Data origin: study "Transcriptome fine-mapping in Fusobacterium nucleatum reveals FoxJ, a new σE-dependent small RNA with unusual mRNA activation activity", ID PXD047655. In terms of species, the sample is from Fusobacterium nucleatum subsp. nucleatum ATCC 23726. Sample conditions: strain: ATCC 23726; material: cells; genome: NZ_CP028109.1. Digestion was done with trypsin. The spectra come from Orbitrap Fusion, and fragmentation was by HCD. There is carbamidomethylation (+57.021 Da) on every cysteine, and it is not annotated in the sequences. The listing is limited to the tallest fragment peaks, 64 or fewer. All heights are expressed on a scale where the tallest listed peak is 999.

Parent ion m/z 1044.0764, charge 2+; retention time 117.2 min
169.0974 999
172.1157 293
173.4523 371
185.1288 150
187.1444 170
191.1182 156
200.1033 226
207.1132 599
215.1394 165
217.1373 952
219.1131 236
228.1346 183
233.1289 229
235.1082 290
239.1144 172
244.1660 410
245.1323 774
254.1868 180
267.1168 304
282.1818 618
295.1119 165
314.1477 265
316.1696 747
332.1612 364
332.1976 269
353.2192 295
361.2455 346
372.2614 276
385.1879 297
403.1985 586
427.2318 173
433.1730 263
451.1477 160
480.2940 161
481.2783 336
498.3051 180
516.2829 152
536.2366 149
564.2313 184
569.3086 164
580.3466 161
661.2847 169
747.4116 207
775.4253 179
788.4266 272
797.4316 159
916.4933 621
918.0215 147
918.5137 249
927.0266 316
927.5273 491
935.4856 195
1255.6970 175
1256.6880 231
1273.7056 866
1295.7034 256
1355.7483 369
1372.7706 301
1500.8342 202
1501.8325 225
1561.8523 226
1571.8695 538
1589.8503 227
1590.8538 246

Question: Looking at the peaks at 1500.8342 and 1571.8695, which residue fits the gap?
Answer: Gap 71.0353: alanine (A), residue mass 71.0371.

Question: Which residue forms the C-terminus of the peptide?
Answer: Lysine, K.

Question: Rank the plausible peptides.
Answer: SFPAIAQVPLRDFFHTIK (confidence 99%)

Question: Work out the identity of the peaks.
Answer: 1273.7056 y10, 282.1818 int PAI, 207.1132 a2, 403.1985 b4, 1571.8695 y13, 927.5273 y16^2+ 13C, 1355.7483 y11-NH3, 332.1612 b3, 361.2455 y3, 481.2783 y4-NH3, 927.0266 y16^2+, 1372.7706 y11, 385.1879 b4-H2O, 353.2192 int PAIA, 235.1082 b2, 314.1477 b3-H2O, 1295.7034 b12, 918.5137 y16-NH3^2+, 1590.8538 b14 13C, 1256.6880 y10-NH3, 1589.8503 b14, 1561.8523 a14, 1501.8325 y12 13C, 1500.8342 y12, 498.3051 y4, 1255.6970 y10-H2O, 569.3086 b6-H2O, 480.2940 y4-H2O, 580.3466 int PAIAQV, 516.2829 b5, 918.0215 y16-H2O^2+

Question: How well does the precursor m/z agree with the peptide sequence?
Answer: Computed m/z 1044.0755, giving +0.9 ppm error.

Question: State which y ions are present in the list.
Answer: y3, y4, y10, y11, y12, y13 and y16.